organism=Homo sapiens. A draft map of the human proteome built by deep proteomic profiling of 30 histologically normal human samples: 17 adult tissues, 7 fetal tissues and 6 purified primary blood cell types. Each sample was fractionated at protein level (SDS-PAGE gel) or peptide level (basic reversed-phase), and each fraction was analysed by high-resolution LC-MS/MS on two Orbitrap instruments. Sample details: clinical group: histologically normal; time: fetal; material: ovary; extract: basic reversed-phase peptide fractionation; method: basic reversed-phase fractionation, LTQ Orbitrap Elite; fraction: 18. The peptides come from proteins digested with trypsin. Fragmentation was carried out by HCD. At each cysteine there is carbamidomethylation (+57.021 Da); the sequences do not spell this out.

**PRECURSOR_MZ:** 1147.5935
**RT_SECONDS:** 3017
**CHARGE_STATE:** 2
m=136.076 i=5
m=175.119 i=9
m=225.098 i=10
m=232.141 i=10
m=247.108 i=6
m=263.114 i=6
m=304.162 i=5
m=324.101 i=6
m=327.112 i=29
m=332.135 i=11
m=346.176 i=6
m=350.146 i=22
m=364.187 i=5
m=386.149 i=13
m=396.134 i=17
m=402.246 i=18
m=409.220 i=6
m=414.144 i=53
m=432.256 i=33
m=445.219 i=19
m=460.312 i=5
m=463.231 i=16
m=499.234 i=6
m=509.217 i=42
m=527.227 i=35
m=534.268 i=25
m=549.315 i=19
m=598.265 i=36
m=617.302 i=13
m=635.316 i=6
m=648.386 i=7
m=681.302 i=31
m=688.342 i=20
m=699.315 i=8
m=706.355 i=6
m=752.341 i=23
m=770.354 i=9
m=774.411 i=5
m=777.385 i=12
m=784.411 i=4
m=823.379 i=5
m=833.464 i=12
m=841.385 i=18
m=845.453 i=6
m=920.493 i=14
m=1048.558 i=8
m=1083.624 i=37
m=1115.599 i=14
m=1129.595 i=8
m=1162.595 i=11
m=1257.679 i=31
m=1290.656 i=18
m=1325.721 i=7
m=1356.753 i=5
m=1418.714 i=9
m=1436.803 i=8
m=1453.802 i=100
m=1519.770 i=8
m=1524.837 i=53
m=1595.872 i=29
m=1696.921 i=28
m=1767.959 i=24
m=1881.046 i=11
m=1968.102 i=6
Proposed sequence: [Acetyl]-M[Oxidation]HSLATAAPVPTTLAQVDREK (prob. 99%)
Modified residues: acetylation on the N-terminus and oxidation on M1
Chemical formula: C98H164N28O33S
Mass error: -0.5 ppm
Explained intensity: 71%
Bonds covered: 12 of 20
Protein: CCR4-NOT transcription complex subunit 9 (CNOT9, Q92600)
Taxon: Homo sapiens
Precursor neutral mass: 2293.172 Da
Stretches of unproven order: M1-H2, P11-L14, Q16-D18, R19-K21
Peak assignments:
ion	m/z
HS internal	225.098
b2-CH4SO	263.114
b2	327.112
b3-CH4SO	350.146
a3	386.149
b3-H2O	396.134
HSLA internal	409.220
b3	414.144
y3	432.256
b4-CH4SO	463.231
a4	499.234
b4-H2O	509.217
b4	527.227
b5-CH4SO	534.268
b5	598.265
b6-CH4SO	635.316
b6-H2O	681.302
b6	699.315
b7-CH4SO	706.355
b7-H2O	752.341
b7	770.354
y6	774.411
b8-CH4SO	777.385
b8-H2O	823.379
b8	841.385
y7	845.453
parent-CH4SO²⁺	1115.599
y11	1257.679
y12	1356.753
y13	1453.802
y14	1524.837
y15	1595.872
y16	1696.921
y17	1767.959
y18	1881.046